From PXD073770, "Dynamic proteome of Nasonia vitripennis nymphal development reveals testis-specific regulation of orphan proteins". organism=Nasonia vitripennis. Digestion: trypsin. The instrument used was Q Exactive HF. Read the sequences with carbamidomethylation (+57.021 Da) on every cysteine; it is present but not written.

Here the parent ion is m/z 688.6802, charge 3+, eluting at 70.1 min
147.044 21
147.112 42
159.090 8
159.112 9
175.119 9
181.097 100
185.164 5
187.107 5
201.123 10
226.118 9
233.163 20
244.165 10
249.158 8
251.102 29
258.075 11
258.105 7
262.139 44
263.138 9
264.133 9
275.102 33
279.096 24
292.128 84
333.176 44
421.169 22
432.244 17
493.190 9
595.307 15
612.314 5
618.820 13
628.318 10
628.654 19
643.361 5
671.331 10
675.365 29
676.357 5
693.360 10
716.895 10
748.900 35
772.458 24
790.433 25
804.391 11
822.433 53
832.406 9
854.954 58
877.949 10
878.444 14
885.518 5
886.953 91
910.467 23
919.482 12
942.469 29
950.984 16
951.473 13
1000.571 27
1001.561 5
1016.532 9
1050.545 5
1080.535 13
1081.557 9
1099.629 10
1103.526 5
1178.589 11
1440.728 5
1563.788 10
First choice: YQEFFLRPM(ox)IQYVADK (0.99)
Modified residues: oxidation on M9; Elemental formula: C97H142N22O26S; Monoisotopic mass: 2063.0186 Da; Cleavages seen: 13 of 15; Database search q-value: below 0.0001; Stretches of unproven order: P8-I10
Assignments:
147.044 21 none
147.112 42 y1+
159.090 8 none
159.112 9 none
175.119 9 none
181.097 100 none
185.164 5 none
187.107 5 none
201.123 10 none
226.118 9 none
233.163 20 none
244.165 10 none
249.158 8 none
251.102 29 none
258.075 11 none
258.105 7 none
262.139 44 y2+
263.138 9 YV internal
264.133 9 a2+
275.102 33 b2-NH3+
279.096 24 none
292.128 84 b2+
333.176 44 y3+
421.169 22 b3+
432.244 17 y4+
493.190 9 none
595.307 15 y5+
612.314 5 none
618.820 13 y10++
628.318 10 none
628.654 19 none
643.361 5 y11-CH4SO++
671.331 10 b10++
675.365 29 y11++
676.357 5 none
693.360 10 none
716.895 10 y12-CH4SO++
748.900 35 y12++
772.458 24 none
790.433 25 y13-CH4SO++
804.391 11 none
822.433 53 y13++
832.406 9 none
854.954 58 y14-CH4SO++
877.949 10 y14-H2O++
878.444 14 y14-NH3++
885.518 5 none
886.953 91 y14++
910.467 23 none
919.482 12 y8-CH4SO+
942.469 29 y15-NH3++
950.984 16 y15++
951.473 13 none
1000.571 27 none
1001.561 5 none
1016.532 9 y9-CH4SO+
1050.545 5 none
1080.535 13 y9+
1081.557 9 none
1099.629 10 none
1103.526 5 none
1178.589 11 none
1440.728 5 none
1563.788 10 none
Apparently also in the isolation window: DYVDISVAVATPK (2+), giving 244.17 (y2+); 279.10 (b2+); 493.19 (b4+); 772.46 (y8+); 1000.57 (y10+); 1099.63 (y11+)